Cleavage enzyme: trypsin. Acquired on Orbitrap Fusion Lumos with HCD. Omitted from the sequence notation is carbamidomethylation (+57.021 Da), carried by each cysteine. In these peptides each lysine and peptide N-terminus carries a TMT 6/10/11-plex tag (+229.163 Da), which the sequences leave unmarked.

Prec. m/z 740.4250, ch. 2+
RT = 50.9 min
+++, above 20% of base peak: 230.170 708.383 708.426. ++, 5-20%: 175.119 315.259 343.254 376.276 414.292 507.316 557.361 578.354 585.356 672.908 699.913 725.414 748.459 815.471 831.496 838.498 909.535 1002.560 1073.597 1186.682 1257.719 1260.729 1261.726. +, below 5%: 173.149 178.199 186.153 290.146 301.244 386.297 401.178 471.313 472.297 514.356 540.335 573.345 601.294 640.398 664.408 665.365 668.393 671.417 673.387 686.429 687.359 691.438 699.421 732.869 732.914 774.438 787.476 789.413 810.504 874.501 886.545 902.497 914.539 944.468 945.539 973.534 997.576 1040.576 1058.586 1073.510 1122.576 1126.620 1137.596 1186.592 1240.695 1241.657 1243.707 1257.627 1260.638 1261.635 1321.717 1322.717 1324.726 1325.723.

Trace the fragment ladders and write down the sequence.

Taking the precursor at m/z 740.4250 with its charge of 2+, we get a neutral mass of 1478.835 Da.

Reading from the C-terminal end, the y series starts at water plus a proton (19.018):
y1 376.276: +357.258 = K(+229.16)
y2 507.316: +131.040 = M
y3 578.354: +71.038 = A
y4 691.438: +113.084 = L/I
y5 748.459: +57.021 = G
y? 1137.596: +389.137 = a gap (residues unknown)
How far from the last y ion to MH+? 342.25 = L/I with the terminal +229.16

Reading the b ions from the N-terminus, with a proton (1.007) as the start:
b1 343.254: +342.247 = L/I with the terminal +229.16
b2 414.292: +71.038 = A
b3 471.313: +57.021 = G
b4 585.356: +114.043 = N
b6 789.413: +204.057 = a gap that fits G + M(+15.99) (order open)
b7 902.497: +113.084 = L/I
b8 973.534: +71.037 = A
MH+ - H2O - last b ion: 488.30 = a gap that fits K(+229.16) + M (order open)

Between the cleavages of b 585.356 and y 748.459, by the precursor mass: 147.03 = M(+15.99)

Result: IAGNM[+15.9949]GLAMK, 1478.835 Da (calculated). Note that the steps do not separate L from I.

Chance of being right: 99%
Matched peaks: 376.276: y1 +K; 507.316: y2 +M; 578.354: y3 +A; 691.438: y4 +L; 748.459: y5 +G; 1137.596: y9; 343.254: b1 +I; 414.292: b2 +A; 471.313: b3 +G; 585.356: b4 +N; 789.413: b6 +M[+15.9949]G; 902.497: b7 +L; 973.534: b8 +A; 831.496: y6-CH4SO; 1002.560: y8-CH4SO; 1073.597: y9-CH4SO; 668.393: b5-CH4SO; 725.414: b6-CH4SO; 838.498: b7-CH4SO; 909.535: b8-CH4SO; 1040.576: b9-CH4SO; 315.259: a1; 386.297: a2; 557.361: a4; 874.501: a7; 945.539: a8; 708.426: parent-CH4SO^2+; 230.170: intact tag